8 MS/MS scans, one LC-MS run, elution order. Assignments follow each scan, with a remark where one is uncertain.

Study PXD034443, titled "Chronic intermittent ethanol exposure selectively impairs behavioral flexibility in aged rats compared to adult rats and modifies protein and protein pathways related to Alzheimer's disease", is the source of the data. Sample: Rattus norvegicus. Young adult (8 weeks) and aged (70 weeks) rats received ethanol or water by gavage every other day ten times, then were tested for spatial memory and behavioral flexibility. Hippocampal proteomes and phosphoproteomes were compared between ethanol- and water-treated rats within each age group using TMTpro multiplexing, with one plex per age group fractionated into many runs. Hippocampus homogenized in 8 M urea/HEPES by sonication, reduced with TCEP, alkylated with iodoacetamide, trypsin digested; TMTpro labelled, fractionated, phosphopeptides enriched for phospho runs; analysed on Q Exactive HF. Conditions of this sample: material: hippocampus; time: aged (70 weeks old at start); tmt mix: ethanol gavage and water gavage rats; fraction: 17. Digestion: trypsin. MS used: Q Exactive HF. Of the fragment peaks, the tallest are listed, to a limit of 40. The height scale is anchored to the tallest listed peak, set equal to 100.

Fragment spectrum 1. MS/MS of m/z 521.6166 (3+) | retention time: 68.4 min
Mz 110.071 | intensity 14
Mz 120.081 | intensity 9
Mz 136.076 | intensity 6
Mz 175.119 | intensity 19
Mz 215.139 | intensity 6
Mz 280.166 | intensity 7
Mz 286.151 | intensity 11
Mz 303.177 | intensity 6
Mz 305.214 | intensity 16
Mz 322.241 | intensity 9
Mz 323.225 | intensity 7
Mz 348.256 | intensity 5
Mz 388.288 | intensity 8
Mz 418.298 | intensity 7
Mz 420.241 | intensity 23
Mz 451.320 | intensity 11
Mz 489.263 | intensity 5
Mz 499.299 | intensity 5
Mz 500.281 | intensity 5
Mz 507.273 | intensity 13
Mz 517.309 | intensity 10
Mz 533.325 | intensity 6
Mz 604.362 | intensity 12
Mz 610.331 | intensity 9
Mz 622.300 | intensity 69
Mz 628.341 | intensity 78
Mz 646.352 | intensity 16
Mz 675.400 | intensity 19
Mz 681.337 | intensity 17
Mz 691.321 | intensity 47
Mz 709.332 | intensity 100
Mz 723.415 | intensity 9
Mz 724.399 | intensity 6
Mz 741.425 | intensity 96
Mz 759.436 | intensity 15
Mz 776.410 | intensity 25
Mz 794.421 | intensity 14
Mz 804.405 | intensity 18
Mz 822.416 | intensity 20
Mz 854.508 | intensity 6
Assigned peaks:
175.119,y_1+
215.139,TL internal
286.151,y_2-NH3+
303.177,y_2+
305.214,cleaved tag
420.241,b_1+
489.263,b_2-H2O+
499.299,y_4-H2O+
500.281,y_4-NH3+
507.273,b_2+
517.309,y_4+
610.331,y_5-H2O+
622.300,b_3+
628.341,y_5+
681.337,a_4+
691.321,b_4-H2O+
709.332,b_4+
723.415,y_6-H2O+
724.399,y_6-NH3+
741.425,y_6+
794.421,a_5+
804.405,b_5-H2O+
822.416,b_5+
854.508,y_7+
What it could be: {"(+304.21)-DSDSILE(-18.01)TLQR": "moderate, 80%", "(+304.21)-DSDSILET(-18.01)LQR": "very weak, 5%"}
Precursor neutral mass: 1561.828 Da

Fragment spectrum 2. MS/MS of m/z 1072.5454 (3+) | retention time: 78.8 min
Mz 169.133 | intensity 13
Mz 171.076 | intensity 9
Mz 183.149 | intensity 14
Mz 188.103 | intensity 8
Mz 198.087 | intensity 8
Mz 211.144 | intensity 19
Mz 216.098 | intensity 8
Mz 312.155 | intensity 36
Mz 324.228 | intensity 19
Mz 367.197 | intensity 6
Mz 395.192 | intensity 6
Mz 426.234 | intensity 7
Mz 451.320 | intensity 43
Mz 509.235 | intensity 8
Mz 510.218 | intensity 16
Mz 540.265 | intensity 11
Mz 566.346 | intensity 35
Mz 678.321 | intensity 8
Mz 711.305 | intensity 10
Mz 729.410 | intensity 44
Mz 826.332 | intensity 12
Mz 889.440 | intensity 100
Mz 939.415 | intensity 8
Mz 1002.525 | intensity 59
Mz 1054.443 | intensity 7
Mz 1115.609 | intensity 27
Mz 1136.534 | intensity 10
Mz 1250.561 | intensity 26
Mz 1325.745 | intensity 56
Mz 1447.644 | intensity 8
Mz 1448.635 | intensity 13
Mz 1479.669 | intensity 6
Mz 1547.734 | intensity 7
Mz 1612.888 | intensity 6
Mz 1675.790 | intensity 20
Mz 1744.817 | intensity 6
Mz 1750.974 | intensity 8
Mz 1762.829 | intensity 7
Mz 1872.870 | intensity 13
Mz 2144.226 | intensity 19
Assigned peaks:
183.149,PL-CO internal
188.103,a_2+
198.087,b_2-H2O+
211.144,PL internal
216.098,b_2+
312.155,PVD internal
324.228,PLL internal
395.192,b_4-NH3+
426.234,PSLQ internal
451.320,y_1+
509.235,b_5-H2O+
510.218,b_5-NH3+
540.265,PVDID internal
566.346,y_2+
729.410,y_3+
889.440,y_4+
1002.525,y_5+
1115.609,y_6+
1325.745,y_8+
1447.644,b_14-H2O+
1448.635,b_14-NH3+
1744.817,b_17-H2O+
1750.974,y_12+
1762.829,b_17+
1872.870,b_18-H2O+
What it could be: {"QSPVDIDTGTAQHDPSLQPLLIC(+57.02)YDK(+304.21)": "strong, 90%"}
Monoisotopic mass: 3214.6141 Da | Intensity explained: 78% | Precursor neutral mass: 3214.614 Da

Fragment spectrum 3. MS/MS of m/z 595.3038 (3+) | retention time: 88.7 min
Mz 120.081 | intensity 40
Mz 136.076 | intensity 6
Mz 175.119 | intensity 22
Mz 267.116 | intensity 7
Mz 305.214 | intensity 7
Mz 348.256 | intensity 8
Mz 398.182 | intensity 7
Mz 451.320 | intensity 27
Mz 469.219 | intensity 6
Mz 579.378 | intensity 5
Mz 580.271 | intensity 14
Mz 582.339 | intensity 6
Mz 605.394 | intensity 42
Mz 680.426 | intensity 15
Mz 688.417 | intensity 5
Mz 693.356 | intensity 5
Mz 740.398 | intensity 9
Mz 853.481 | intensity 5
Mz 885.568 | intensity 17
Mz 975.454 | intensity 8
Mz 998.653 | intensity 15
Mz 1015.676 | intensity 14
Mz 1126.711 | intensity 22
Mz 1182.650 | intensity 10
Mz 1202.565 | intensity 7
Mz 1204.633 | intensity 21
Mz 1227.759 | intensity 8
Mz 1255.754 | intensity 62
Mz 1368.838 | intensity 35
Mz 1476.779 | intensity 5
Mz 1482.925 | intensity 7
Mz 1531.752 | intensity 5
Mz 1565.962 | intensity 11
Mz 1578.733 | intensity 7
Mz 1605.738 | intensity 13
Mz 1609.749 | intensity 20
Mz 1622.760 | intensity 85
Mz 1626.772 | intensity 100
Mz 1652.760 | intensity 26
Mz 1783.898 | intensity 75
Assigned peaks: none
What it could be: no confident match
Precursor neutral mass: 1782.890 Da

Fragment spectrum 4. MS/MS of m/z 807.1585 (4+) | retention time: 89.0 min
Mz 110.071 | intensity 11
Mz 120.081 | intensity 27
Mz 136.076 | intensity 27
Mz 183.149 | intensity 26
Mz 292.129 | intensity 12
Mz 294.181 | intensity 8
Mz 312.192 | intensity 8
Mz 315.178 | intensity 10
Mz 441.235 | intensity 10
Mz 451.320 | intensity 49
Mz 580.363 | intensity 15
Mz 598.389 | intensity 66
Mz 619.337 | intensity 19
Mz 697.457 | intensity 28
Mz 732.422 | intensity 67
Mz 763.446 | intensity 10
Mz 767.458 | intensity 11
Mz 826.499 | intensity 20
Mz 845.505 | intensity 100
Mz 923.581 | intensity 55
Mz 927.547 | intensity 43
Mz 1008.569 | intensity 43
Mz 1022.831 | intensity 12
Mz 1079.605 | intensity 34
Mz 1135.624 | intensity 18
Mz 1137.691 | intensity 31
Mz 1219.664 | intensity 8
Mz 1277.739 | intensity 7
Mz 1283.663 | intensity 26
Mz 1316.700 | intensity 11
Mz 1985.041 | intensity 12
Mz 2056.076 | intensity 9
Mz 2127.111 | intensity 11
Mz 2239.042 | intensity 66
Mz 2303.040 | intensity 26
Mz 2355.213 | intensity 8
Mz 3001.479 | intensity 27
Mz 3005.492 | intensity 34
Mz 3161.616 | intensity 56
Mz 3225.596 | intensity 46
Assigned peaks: none
What it could be: unidentified
Precursor neutral mass: 3224.605 Da

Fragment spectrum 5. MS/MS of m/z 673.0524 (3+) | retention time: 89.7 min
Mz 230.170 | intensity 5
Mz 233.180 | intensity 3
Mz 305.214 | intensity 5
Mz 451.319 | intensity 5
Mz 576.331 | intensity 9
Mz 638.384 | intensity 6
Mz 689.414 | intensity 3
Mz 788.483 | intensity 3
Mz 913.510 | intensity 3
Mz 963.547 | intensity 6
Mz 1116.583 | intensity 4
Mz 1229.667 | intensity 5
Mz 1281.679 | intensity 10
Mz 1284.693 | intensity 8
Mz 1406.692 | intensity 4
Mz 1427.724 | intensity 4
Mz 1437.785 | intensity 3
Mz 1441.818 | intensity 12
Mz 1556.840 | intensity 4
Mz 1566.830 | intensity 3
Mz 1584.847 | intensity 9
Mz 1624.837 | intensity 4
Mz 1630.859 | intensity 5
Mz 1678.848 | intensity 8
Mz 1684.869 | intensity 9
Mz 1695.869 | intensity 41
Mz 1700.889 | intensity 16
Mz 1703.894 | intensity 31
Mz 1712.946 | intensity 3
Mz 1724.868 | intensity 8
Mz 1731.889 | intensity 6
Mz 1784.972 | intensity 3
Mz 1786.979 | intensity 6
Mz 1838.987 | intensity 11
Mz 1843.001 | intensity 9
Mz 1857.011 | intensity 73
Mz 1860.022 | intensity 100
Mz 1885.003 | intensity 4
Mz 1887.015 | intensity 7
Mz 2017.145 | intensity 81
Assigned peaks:
305.214,cleaved tag
451.319,y_1+
576.331,b_3+
689.414,b_4+
788.483,b_5+
1116.583,y_7+
1229.667,y_8+
1437.785,b_11+
1441.818,y_10+
1556.840,y_11+
1566.830,b_12+
2017.145,parent+
What it could be: {"(+304.21)-GVDLVLNSLAEEK(+304.21) with a sodium ion in place of a proton (+21.982 Da) (unlocalised)": "weak, 40%"}
Precursor neutral mass: 2016.135 Da

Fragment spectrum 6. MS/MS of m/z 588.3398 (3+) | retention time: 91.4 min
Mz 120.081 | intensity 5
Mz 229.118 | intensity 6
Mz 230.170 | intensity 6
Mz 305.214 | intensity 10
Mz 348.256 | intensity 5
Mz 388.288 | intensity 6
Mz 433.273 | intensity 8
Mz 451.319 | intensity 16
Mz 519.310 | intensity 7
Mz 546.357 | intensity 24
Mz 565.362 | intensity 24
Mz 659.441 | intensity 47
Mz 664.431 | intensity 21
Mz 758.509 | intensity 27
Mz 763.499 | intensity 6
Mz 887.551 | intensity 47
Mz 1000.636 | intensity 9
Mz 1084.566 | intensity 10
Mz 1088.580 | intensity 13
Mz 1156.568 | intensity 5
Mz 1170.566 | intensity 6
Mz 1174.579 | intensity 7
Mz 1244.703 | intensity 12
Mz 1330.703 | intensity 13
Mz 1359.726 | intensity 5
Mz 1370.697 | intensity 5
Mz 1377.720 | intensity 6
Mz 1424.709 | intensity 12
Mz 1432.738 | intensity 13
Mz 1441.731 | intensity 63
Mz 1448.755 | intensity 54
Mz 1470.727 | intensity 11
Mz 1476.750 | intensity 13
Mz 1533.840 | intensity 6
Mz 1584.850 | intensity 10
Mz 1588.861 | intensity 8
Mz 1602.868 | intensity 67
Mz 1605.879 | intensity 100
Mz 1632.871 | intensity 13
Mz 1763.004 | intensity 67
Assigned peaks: none
What it could be: unknown
Precursor neutral mass: 1761.998 Da

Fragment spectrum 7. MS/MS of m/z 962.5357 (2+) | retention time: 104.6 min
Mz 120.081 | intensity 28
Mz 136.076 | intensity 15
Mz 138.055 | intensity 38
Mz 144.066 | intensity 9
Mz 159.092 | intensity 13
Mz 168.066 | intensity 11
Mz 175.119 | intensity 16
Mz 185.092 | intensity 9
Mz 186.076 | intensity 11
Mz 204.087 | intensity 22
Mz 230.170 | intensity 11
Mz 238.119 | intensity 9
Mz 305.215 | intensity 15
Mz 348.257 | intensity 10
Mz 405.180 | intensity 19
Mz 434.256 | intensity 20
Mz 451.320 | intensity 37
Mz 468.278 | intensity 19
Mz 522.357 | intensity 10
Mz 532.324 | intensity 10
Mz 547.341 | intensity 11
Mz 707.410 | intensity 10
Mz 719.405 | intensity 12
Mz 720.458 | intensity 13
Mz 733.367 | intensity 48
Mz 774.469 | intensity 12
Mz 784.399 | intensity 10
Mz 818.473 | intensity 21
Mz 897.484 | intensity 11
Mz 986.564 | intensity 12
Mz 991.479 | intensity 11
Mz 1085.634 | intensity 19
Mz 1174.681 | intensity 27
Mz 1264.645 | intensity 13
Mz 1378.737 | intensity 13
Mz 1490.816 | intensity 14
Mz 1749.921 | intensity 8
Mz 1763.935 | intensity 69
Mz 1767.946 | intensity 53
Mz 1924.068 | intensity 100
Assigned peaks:
120.081,immonium F
159.092,immonium W
175.119,y_1+
305.215,cleaved tag
434.256,b_1+
532.324,y_4+
547.341,b_2+
733.367,y_5-NH3+
774.469,b_4+
1174.681,b_7+
1264.645,y_9+
1490.816,y_11+
1924.068,parent+
What it could be: {"(+304.21)-EILNLTWW(+31.99)PLFR": "strong, 90%"}
Monoisotopic mass: 1923.0579 Da | Intensity explained: 40% | Precursor neutral mass: 1923.057 Da

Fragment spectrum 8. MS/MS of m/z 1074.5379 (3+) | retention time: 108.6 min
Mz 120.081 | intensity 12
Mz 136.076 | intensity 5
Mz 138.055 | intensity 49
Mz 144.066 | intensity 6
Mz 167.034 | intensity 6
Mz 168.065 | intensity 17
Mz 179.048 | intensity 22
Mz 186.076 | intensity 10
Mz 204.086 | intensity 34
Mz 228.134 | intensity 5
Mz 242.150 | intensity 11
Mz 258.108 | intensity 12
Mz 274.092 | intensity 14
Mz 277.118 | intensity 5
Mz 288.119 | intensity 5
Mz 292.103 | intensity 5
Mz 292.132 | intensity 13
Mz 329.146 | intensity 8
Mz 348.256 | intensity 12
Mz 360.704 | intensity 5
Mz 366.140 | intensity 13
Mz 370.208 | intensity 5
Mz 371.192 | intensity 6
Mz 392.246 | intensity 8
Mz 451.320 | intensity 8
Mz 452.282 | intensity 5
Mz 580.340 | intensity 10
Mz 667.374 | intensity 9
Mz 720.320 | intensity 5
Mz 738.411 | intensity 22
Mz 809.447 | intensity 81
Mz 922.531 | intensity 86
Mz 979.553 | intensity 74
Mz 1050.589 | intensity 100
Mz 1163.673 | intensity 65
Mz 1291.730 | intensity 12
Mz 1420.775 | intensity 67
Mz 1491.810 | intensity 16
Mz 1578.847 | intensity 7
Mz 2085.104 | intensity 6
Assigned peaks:
120.081,immonium F
136.076,immonium Y
179.048,y_1+
228.134,NL internal
242.150,LQ internal
258.108,QE internal
277.118,FE internal
288.119,EAS internal
292.132,y_2+
329.146,QEA internal
370.208,GALQ internal
371.192,LQE internal
452.282,b_1+
580.340,b_2+
667.374,b_3+
738.411,b_4+
809.447,b_5+
922.531,b_6+
979.553,b_7+
1050.589,b_8+
1163.673,b_9+
1291.730,b_10+
1420.775,b_11+
1491.810,b_12+
1578.847,b_13+
What it could be: {"(+304.21)-FQSAAIGALQEASEAYLVGLFEDTNLC(+57.02)": "very strong, 99%"}
Monoisotopic mass: 3220.5923 Da | Intensity explained: 77% | Precursor neutral mass: 3220.592 Da